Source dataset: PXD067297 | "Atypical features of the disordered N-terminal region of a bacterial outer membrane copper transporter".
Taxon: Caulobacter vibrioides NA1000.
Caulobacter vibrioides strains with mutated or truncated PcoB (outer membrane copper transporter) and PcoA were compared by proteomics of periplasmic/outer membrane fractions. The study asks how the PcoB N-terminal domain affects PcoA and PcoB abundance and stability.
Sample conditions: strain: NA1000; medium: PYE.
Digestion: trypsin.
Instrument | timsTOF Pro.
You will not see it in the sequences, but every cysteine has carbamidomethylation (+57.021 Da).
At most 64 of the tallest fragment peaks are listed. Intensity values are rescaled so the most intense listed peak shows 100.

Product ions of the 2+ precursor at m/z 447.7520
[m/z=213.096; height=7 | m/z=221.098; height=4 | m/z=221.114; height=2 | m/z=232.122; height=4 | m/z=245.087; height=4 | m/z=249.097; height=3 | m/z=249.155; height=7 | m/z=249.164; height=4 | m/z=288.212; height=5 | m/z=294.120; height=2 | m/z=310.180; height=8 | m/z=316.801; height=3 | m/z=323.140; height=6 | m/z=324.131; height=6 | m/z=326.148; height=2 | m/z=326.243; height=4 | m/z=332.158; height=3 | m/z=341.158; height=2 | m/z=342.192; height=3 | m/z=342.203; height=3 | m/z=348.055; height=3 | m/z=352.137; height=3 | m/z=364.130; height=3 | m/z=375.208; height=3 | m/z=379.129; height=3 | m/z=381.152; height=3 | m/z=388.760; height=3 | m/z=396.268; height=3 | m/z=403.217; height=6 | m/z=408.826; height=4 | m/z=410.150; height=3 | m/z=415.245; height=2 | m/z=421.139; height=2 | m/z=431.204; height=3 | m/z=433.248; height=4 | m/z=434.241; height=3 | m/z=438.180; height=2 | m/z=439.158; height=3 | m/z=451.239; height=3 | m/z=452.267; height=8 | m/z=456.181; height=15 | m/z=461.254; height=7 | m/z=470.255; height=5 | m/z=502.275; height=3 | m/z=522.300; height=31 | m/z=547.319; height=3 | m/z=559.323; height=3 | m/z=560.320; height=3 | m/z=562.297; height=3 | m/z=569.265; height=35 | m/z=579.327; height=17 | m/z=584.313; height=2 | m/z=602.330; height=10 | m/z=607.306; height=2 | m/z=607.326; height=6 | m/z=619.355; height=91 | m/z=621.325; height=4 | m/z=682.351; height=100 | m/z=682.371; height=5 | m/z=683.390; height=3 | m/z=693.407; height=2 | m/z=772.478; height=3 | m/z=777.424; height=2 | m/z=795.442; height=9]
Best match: VLLIDQHG
Match confidence: confident, 99%
Modified residues: none | Formula: C40H67N11O12 | Theoretical neutral mass: 893.4971 Da | Precursor error: -8.5 ppm | Share of listed intensity explained: 37% | Bond coverage: 6 of 7 | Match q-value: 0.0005 | Protein's organism: Caulobacter vibrioides | Stretches of unproven order: H7-G8
Assigned peaks: 213.096: y2; 324.131: y3-NH3; 326.243: b3; 341.158: y3; 342.203: internal LID; 381.152: internal DQH; 438.180: y4-H2O; 439.158: y4-NH3; 456.181: y4; 569.265: y5; 682.351: y6; 777.424: y7-H2O; 795.442: y7